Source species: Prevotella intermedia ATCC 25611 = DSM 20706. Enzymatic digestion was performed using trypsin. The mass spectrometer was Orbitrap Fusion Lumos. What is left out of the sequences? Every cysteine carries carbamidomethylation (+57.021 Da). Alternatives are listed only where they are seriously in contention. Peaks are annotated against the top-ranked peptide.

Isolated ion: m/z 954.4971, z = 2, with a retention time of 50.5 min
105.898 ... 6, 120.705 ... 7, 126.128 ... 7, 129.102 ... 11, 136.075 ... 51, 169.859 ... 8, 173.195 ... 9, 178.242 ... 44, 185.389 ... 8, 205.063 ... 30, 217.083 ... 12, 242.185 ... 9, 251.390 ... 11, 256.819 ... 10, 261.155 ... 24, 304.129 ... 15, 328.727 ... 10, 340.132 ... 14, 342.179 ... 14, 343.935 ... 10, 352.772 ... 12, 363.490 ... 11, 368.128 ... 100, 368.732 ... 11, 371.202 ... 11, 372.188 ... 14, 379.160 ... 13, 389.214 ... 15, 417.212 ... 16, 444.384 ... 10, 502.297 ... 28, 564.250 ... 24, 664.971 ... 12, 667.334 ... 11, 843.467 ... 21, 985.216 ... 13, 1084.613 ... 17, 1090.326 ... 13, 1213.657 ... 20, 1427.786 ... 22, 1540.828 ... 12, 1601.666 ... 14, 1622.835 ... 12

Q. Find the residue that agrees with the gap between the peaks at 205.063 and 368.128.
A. Measured gap 163.065 versus residue mass 163.063: a match to tyrosine (Y).

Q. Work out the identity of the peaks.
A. 261.155 = y2, 389.214 = y3, 502.297 = y4, 843.467 = y7, 1084.613 = y9, 1213.657 = y10, 1427.786 = y12, 205.063 = b2, 368.128 = b3, 129.102 = y1-H2O, 371.202 = y3-H2O, 372.188 = y3-NH3, 304.129 = b3-CH4SO, 417.212 = b4-CH4SO, 564.250 = b5-H2O, 340.132 = a3, 342.179 = int INN, 136.075 = immonium Y

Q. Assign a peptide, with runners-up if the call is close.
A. M[Oxidation]GYLTIEQINNILQNK, confident, 99%

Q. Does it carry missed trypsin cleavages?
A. Count: 0.

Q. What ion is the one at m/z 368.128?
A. The annotation at m/z 368.128 is b3, which stands for the first 3 residues (MGY), charge 1+.

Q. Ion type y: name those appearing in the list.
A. y2, y3, y4, y7, y9, y10 and y12.